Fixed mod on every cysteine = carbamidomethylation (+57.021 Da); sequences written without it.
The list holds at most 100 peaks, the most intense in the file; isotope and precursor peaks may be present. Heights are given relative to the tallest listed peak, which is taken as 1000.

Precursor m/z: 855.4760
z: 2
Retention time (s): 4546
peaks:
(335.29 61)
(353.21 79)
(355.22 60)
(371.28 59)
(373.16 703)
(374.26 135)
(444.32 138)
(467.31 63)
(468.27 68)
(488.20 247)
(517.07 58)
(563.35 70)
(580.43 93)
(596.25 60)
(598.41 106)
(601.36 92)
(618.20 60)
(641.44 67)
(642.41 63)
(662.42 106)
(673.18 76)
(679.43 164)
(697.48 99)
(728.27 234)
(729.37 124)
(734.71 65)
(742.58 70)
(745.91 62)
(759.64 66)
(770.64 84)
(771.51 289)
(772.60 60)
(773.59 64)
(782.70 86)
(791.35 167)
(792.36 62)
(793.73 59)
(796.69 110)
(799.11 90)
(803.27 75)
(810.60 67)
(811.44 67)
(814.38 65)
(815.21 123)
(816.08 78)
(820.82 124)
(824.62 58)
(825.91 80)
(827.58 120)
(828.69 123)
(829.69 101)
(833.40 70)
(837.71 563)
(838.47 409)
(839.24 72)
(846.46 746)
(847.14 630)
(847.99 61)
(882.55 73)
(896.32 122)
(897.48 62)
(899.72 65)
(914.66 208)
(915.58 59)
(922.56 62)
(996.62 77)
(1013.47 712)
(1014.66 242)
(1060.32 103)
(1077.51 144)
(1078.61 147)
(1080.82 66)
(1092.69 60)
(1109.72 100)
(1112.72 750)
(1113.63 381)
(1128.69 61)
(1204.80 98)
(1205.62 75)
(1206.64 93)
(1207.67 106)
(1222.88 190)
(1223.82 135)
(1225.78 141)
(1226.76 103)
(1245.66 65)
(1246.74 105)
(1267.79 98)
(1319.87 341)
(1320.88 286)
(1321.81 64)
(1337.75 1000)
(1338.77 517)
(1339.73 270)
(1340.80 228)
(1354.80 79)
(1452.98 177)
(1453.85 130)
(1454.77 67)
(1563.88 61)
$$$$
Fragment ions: 373.16 = y3 +PEK, 488.20 = y4 +D, 601.36 = y5 +L, 771.51 = y7 +GL, 1013.47 = y9 +NQ, 1112.72 = y10 +V, 1225.78 = y11 +I, 1452.98 = y13 +LN, 371.28 = b3 +EKL, 598.41 = b5 +NI, 697.48 = b6 +V, 1109.72 = b10, 1222.88 = b11 +L, 1337.75 = b12 +D, 355.22 = y3-H2O, 882.55 = y8-NH3, 1207.67 = y11-H2O, 353.21 = b3-H2O, 467.31 = b4-H2O, 468.27 = b4-NH3, 580.43 = b5-H2O, 679.43 = b6-H2O, 922.56 = b8-NH3, 1092.69 = b10-NH3, 1204.80 = b11-H2O, 1319.87 = b12-H2O, 846.46 = p-H2O++, 374.26 = y3 M+1, 772.60 = y7 M+1, 1014.66 = y9 M+1, 1113.63 = y10 M+1, 1223.82 = b11 M+1, 1226.76 = y11 M+1, 1320.88 = b12-H2O M+1, 1338.77 = b12 M+1, 1453.85 = y13 M+1
Peptide matches:
#1 EKLNIVNQGLLDPEK, probability 0.99
Calculated monoisotopic mass: 1708.9359 Da; Precursor error: +0.9 ppm; Explained intensity: 54%; Protein: UPF0435 protein SAV1880 (SAV1880, Q99T01); Protein's organism: Staphylococcus aureus; Observed mass: 1708.937 Da; Order not shown by the fragments: E1-K2, N7-Q8, G9-L10, P13-K15

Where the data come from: Sample organism: Staphylococcus aureus subsp. aureus str. Newman. Sample conditions: strain: Newman; material: cells; medium: chemically defined medium without methionine; treatment: methionine addition after methionine deprivation; dose: 10 mM methionine; time: 240 min after methionine addition; method: Orbitrap Elite, label-free. Digestion enzyme: trypsin. Fragmentation type: CID. Fragments were measured at unit resolution, so match them within 0.5 m/z.